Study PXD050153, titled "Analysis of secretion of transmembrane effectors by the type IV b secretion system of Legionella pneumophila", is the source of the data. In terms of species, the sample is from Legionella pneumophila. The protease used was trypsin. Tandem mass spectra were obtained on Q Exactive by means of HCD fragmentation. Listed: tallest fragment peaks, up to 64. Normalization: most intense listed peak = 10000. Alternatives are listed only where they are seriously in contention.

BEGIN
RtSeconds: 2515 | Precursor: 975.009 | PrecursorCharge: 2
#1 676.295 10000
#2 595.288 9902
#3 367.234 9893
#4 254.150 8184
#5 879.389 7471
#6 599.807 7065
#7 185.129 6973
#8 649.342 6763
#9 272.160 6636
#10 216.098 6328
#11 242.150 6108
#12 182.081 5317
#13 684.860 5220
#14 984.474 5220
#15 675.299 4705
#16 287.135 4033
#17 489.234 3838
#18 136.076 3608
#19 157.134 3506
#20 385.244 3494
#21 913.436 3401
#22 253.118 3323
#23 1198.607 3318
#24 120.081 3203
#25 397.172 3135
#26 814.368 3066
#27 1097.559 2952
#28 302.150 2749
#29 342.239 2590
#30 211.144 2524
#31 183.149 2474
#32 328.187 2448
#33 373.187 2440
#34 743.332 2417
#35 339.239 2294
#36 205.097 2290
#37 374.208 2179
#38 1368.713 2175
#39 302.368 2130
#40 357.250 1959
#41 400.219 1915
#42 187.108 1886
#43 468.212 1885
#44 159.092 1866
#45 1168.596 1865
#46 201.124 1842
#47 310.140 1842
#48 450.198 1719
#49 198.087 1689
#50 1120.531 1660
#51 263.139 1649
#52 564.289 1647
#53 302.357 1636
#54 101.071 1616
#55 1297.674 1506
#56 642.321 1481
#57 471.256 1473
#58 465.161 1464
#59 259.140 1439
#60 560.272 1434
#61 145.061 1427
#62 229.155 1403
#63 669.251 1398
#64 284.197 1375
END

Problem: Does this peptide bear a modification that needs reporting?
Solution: Modifications to report: none.

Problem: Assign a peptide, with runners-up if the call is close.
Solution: AISLPSSASGGAQAVALASGAY, probability 99%

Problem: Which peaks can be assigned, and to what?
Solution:
m/z 367.23: b4-18
m/z 254.15: b3-18
m/z 185.13: b2
m/z 272.16: b3
m/z 216.10: internal ASG
m/z 242.15: internal AVA
m/z 182.08: y1
m/z 287.14: internal ASGA
m/z 136.08: imm(Y)
m/z 157.13: a2
m/z 385.24: b4
m/z 253.12: y2
m/z 1198.61: b14
m/z 397.17: y4
m/z 1368.71: b16
m/z 357.25: a4
m/z 468.21: y5
m/z 310.14: y3
m/z 450.20: y5-18
m/z 198.09: internal ASG-18
m/z 101.07: imm(Q)
m/z 1297.67: b15
m/z 284.20: internal VAL

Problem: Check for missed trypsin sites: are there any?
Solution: The peptide contains none.

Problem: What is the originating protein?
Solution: Acyl-coenzyme A dehydrogenase (yafH, A0A378K5Q8), residues 379 to 400 (shared; other genes: 5).

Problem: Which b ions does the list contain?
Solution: b2, b3, b4, b14, b15 and b16.

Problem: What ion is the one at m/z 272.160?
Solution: The peak at m/z 272.160 comes from b3, that is, the first 3 residues (AIS), charge 1+.